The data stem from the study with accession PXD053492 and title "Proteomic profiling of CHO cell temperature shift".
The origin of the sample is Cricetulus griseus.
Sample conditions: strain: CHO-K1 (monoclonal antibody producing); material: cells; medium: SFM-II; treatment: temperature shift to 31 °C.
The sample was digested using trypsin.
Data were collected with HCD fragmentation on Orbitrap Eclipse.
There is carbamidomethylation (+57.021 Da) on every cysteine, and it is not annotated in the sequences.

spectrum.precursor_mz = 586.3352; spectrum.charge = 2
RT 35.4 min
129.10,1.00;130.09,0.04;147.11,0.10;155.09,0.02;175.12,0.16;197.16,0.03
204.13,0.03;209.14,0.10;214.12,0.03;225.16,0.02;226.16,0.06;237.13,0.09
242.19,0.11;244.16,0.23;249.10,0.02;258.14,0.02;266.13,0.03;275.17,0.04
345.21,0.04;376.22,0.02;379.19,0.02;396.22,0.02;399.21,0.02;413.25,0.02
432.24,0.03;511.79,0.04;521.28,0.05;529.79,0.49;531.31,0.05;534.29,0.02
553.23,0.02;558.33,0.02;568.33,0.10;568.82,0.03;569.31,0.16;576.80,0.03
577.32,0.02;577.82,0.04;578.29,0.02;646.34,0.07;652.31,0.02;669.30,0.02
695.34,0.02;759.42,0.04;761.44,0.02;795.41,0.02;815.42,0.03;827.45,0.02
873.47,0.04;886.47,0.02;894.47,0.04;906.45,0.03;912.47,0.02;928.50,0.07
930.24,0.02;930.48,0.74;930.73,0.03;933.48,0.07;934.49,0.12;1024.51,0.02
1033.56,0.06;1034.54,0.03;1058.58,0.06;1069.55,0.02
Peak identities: 129.10: y1-H2O | 130.09: y1-NH3 | 147.11: y1 | 225.16: b2-NH3 | 226.16: y2-H2O | 242.19: b2 | 244.16: y2 | 345.21: y3 | 396.22: b4-NH3 | 413.25: b4 | 432.24: y4 | 521.28: y10-NH3^2 | 529.79: y10^2 | 531.31: y5 | 577.82: precursor-NH3^2 | 646.34: y6 | 759.42: y7 | 827.45: b8 | 873.47: y8 | 912.47: y9-H2O | 928.50: b9 | 930.48: y9 | 1058.58: y10
Best match: IKGNLDVSTPK
Certainty: 99%
Formula: C51H90N14O17
Monoisotopic mass: 1170.6608 Da
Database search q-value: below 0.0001
Order not shown by the fragments: none